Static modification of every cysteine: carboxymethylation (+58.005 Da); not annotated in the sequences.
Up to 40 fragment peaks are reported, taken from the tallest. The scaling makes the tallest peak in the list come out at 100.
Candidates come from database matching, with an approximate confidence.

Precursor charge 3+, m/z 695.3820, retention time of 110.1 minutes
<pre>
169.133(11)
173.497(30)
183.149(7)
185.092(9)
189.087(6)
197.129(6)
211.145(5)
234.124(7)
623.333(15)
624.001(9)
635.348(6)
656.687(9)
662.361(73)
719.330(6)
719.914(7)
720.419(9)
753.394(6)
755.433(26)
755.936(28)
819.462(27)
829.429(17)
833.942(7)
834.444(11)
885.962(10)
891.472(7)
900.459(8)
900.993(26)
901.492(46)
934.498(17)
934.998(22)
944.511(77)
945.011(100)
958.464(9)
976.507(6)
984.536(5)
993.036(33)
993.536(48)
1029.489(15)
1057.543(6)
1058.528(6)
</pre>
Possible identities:
  VPSYQALLRGVFYQTVSR | very likely
Modifications: none; Chemical formula: C96H150N26O26; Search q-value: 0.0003; Order not shown by the fragments: L7-V11, Y13-R18
Annotated peaks:
<pre>
169.133(11) (a2)
173.497(30) (none)
183.149(7) (none)
185.092(9) (none)
189.087(6) (none)
197.129(6) (b2)
211.145(5) (none)
234.124(7) (none)
623.333(15) (none)
624.001(9) (none)
635.348(6) (none)
656.687(9) (none)
662.361(73) (y17³⁺)
719.330(6) (none)
719.914(7) (y12²⁺)
720.419(9) (y12²⁺ isotope)
753.394(6) (y6)
755.433(26) (y13²⁺)
755.936(28) (y13²⁺ isotope)
819.462(27) (y14²⁺)
829.429(17) (none)
833.942(7) (none)
834.444(11) (none)
885.962(10) (none)
891.472(7) (none)
900.459(8) (y7)
900.993(26) (y15²⁺)
901.492(46) (y15²⁺ isotope)
934.498(17) (none)
934.998(22) (none)
944.511(77) (y16²⁺)
945.011(100) (y16²⁺ isotope)
958.464(9) (none)
976.507(6) (none)
984.536(5) (none)
993.036(33) (y17²⁺)
993.536(48) (y17²⁺ isotope)
1029.489(15) (none)
1057.543(6) (none)
1058.528(6) (none)
</pre>

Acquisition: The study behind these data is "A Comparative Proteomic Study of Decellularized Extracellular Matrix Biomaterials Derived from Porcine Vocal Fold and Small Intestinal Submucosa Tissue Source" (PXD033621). Taxonomy: Sus scrofa. Digested with trypsin. Mass spectrometer: Orbitrap Fusion.